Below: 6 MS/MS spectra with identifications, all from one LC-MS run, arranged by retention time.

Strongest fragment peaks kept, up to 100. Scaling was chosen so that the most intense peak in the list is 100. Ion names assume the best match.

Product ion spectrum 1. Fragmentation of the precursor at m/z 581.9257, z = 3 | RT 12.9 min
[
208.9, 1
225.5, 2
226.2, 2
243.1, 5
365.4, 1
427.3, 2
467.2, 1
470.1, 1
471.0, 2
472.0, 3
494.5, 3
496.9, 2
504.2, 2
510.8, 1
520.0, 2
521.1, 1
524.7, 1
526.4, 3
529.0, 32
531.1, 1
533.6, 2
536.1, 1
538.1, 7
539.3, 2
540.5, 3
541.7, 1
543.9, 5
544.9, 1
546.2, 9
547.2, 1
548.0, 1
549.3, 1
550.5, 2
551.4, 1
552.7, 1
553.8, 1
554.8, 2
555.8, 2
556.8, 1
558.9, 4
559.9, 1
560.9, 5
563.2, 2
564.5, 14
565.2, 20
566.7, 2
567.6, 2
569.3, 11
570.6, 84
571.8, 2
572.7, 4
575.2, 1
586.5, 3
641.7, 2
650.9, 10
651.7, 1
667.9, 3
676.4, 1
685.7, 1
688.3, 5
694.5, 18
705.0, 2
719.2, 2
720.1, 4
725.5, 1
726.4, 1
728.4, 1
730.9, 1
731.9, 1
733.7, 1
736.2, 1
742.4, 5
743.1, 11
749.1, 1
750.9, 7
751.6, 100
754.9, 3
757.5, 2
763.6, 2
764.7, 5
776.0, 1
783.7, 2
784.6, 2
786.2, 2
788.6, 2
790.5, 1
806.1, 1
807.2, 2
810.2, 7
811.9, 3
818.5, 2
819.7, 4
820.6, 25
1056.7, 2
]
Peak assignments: 472.0 = y7^2 | 529.0 = y8^2 +N | 586.5 = y9^2 +N[+0.9840] | 650.9 = y10^2 +E | 694.5 = y11^2 +S | 751.6 = y12^2 +N | 243.1 = b2 +NQ | 688.3 = b6 | 742.4 = y12-18^2
Peptide: NQNSEN[+0.9840]NRYETM[+15.9949]VK
Chance of being right: 90%
Alternative assignments: NQNSENN[+0.9840]RYETM[+15.9949]VK 10%
The site of the modification is ambiguous.
Mods: deamidation on N6 and oxidation on M12; Error: +1.3 ppm; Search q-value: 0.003; Protein match: Flagellar hook-associated protein 1 (flgK, A0A5D0WP00); Position in protein: 86-99; Species: Acetobacterium wieringae

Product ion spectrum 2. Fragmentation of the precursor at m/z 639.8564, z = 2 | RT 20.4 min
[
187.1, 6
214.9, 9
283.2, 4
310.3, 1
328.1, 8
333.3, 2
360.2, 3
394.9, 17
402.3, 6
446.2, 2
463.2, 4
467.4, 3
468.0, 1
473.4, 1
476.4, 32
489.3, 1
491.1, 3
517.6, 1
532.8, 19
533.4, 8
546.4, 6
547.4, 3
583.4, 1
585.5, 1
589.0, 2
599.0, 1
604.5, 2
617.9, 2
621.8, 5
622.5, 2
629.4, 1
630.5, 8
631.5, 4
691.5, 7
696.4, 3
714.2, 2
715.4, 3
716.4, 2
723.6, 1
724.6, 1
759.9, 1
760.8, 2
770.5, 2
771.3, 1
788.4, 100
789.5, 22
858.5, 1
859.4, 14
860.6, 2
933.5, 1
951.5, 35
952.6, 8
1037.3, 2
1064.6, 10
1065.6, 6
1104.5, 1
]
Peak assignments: 402.3 = y3 +KVR | 691.5 = y6 +SSD | 788.4 = y7 +P | 394.9 = y7^2 | 951.5 = y8 +Y | 476.4 = y8^2 | 1064.6 = y9 +I | 532.8 = y9^2 | 214.9 = b2 +TL | 328.1 = b3 +I | 491.1 = b4 +Y | 467.4 = y8-18^2 | 859.4 = b8-18 | 187.1 = a2 | 463.2 = a4 | 789.5 = y7 iso1 | 860.6 = b8-18 iso1 | 952.6 = y8 iso1 | 1065.6 = y9 iso1
Peptide: TLIYPSSDKVR
Chance of being right: 99%
Mods: none; Error: +0.2 ppm; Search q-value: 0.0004; Protein match: ABC transporter substrate-binding protein (FXB42_09930, A0A5D0WKR7); Position in protein: 368-378; Species: Acetobacterium wieringae

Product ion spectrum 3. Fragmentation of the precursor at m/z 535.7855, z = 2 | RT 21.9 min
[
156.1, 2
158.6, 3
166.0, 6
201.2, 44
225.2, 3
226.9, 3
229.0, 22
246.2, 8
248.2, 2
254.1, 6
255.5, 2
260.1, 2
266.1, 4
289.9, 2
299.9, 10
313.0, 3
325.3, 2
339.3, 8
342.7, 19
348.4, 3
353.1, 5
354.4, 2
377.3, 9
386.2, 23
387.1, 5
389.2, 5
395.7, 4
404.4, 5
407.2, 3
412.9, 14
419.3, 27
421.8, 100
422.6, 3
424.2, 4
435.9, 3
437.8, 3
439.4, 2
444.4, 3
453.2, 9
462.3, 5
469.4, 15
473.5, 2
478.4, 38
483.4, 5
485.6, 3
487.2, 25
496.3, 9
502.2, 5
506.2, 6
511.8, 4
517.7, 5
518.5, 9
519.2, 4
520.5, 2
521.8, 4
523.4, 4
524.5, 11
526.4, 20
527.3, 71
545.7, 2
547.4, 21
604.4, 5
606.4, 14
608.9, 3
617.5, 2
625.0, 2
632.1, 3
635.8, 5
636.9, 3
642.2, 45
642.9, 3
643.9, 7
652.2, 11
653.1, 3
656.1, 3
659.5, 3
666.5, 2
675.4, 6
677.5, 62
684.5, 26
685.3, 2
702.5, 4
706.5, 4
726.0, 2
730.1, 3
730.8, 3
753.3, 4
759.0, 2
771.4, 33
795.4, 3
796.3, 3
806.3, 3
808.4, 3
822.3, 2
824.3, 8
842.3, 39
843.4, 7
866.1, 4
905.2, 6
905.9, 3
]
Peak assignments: 166.0 = y1 +F | 419.3 = y4 +PGV | 547.4 = y5 +K | 684.5 = y6 +H | 342.7 = y6^2 | 771.4 = y7 +S | 386.2 = y7^2 | 842.3 = y8 +A | 421.8 = y8^2 | 478.4 = y9^2 +I | 229.0 = b2 +DI | 524.5 = b5 +ASH | 652.2 = b6 +K | 806.3 = b8 +PG | 453.2 = b9^2 +V | 377.3 = y7-18^2 | 412.9 = y8-18^2 | 469.4 = y9-18^2 | 506.2 = b5-18 | 201.2 = a2 | 496.3 = a5 | 527.3 = parent-18^2 | 653.1 = b6 iso1 | 685.3 = y6 iso1 | 843.4 = y8 iso1
Peptide: DIASHKPGVF
Chance of being right: 99%
Mods: none; Error: +0.7 ppm; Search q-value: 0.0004; Protein match: Acetate CoA-transferase YdiF (ydiF, A0A136WE04); Position in protein: 117-126; Species: Anaerotignum neopropionicum

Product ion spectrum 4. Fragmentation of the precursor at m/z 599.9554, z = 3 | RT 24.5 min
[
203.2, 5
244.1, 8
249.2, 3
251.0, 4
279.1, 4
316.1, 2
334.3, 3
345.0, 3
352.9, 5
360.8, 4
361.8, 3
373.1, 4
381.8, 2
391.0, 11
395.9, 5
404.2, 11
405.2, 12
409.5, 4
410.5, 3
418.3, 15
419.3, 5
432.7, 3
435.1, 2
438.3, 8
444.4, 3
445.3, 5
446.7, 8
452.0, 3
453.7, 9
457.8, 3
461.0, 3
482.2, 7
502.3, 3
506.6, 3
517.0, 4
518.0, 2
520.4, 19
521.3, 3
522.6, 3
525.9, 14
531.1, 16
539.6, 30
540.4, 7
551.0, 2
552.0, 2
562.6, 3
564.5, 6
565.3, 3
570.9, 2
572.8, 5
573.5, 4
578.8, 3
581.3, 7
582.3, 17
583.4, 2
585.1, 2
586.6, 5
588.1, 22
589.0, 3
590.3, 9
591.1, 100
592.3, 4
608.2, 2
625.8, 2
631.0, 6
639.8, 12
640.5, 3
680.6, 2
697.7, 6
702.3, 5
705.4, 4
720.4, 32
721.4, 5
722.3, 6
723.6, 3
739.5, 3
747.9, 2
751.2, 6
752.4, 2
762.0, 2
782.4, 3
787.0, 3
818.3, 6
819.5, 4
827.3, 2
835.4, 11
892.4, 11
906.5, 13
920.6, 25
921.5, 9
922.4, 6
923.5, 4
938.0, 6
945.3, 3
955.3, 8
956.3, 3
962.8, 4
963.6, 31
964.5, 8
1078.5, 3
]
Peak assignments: 405.2 = y3 +TER | 520.4 = y4 +D | 591.1 = y5 +A | 720.4 = y6 +E | 906.5 = y7 +W | 453.7 = y7^2 | 963.6 = y8 +G | 418.3 = b7^2 | 892.4 = b8 +G | 1078.5 = b9 +W | 639.8 = b11^2 +EA | 590.3 = b5-18 | 835.4 = b7 or y14^2 | 521.3 = y4 iso1 | 592.3 = y5 iso1 | 721.4 = y6 iso1 | 964.5 = y8 iso1
Peptide: QTHIQNIGWEADTER
Chance of being right: 99%
Mods: none; Error: +0.1 ppm; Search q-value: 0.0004; Protein match: Clostridial hydrophobic W (FXB42_06730, A0A5D0WQQ7); Position in protein: 30-44; Species: Acetobacterium wieringae

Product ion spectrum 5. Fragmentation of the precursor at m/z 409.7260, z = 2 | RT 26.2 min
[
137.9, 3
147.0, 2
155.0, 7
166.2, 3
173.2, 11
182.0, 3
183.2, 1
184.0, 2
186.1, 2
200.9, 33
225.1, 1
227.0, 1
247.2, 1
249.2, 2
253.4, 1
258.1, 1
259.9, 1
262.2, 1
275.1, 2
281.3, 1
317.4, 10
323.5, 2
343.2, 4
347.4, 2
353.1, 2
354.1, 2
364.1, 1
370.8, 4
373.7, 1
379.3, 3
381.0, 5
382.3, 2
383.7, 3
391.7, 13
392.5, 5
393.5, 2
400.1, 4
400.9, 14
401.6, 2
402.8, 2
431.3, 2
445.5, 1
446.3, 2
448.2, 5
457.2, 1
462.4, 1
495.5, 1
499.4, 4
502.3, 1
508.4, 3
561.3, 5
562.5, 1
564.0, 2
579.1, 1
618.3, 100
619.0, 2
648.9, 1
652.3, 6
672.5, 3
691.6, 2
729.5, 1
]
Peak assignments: 147.0 = y1 +K | 317.4 = y3 +GL | 448.2 = y4 +M | 561.3 = y5 +L | 618.3 = y6 +G | 200.9 = b2 +AE | 672.5 = b7 | 431.3 = y4-17 | 353.1 = b4-18 | 173.2 = a2 | 343.2 = a4 | 400.9 = parent-18^2 | 562.5 = y5 iso1
Peptide: AEGLMGLK
Chance of being right: 99%
Mods: none; Error: +0.8 ppm; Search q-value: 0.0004; Protein match: Acetate CoA-transferase YdiF (ydiF, A0A136WE04); Position in protein: 513-520; Species: Anaerotignum neopropionicum

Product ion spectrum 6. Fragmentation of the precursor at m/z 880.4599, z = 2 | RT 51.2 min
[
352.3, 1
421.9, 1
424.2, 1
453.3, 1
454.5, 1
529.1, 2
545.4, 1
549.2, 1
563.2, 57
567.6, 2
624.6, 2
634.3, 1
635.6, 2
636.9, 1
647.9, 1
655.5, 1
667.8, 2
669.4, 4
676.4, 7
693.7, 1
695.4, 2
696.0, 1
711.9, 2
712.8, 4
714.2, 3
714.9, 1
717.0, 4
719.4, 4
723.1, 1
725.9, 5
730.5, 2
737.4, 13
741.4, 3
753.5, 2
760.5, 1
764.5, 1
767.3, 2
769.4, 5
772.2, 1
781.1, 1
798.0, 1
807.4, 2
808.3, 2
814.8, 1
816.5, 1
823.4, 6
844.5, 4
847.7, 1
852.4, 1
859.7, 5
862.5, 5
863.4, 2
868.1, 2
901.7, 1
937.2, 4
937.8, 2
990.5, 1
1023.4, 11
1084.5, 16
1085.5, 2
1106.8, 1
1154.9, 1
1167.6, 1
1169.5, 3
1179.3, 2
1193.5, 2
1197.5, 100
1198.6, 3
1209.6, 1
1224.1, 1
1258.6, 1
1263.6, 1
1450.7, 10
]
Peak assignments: 563.2 = y6 | 676.4 = y7 +L | 823.4 = y8 +F | 1023.4 = y10 +AE | 737.4 = b8 | 808.3 = b9 +A | 1084.5 = b11 +EF | 1197.5 = b12 +L | 1450.7 = b15 +PGV | 725.9 = b15^2 | 769.4 = b16^2 +S | 719.4 = b8-18 | 1169.5 = a12 | 1085.5 = b11 iso1 | 1198.6 = b12 iso1
Peptide: AHASTVGIAEFLPGVSGF
Chance of being right: 99%
Mods: none; Error: +6.3 ppm; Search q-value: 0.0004; Protein match: Phosphoglycerate kinase (pgk, A0ABY6HHH0); Position in protein: 155-172; Species: Acetobacterium wieringae

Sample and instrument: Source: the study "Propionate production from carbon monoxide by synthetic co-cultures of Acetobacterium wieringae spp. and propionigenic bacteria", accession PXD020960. The study covers Acetobacterium wieringae and Anaerotignum neopropionicum DSM 3847. Experimental condition: strain: Acetobacterium wieringae strain JM + Anaerotignum neopropionicum DSM 3847; material: cell pellet; treatment: carbon monoxide with 20 mM acetate; medium: basal medium with 1 mM formate, 0.1 g/L yeast extract, 20 mM acetate, CO/N2/CO2 (50:30:20) headspace; time: day 15; extract: SDS lysate, in-gel trypsin digest; fraction: gel slice 2. Protease for the digest: trypsin. Which instrument and fragmentation? LTQ Orbitrap and CID. Fragment tolerance: 0.5 m/z.